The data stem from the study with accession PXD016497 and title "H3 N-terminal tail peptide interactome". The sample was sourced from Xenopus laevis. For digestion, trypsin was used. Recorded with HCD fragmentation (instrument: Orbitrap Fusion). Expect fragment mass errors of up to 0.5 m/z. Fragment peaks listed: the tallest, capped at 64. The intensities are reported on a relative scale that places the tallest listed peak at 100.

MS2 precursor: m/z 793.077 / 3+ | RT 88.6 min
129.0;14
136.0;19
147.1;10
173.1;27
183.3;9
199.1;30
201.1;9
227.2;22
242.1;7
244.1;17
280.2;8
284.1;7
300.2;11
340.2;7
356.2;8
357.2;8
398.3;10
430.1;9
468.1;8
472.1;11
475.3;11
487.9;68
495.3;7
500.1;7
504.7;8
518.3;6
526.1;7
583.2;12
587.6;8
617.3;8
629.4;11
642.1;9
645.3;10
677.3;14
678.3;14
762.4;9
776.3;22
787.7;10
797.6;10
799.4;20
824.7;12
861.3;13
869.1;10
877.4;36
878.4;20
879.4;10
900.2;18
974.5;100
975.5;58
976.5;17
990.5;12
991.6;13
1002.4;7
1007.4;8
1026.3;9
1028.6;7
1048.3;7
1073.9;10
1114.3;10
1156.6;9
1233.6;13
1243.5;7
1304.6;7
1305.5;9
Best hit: LLEGDSFDLQDAVPTVTTQTVK
Conf.: 99%
Molecular formula: C104H169N25O38 | Calculated monoisotopic mass: 2376.2060 Da | Matched intensity: 51% | Bonds covered: 11 of 21 | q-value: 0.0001 | Neutral mass: 2376.209 Da | Residues the ladder does not order: G4-F7, D8-L9, Q10-D11, P14-T15, Q19-V21
Peaks accounted for: 129.0 = y1-H2O | 147.1 = y1 | 199.1 = a2 | 227.2 = b2 | 356.2 = b3 | 475.3 = y4 | 487.9 = y9^2 | 500.1 = a5 | 617.3 = b11^2 | 677.3 = y6 | 762.4 = b7 | 776.3 = y7 | 799.4 = y15-H2O^2 | 877.4 = y8 or b8 | 974.5 = y9 | 975.5 = y9 isotope | 990.5 = b9 | 1002.4 = y19-H2O^2 | 1233.6 = b11 | 1304.6 = b12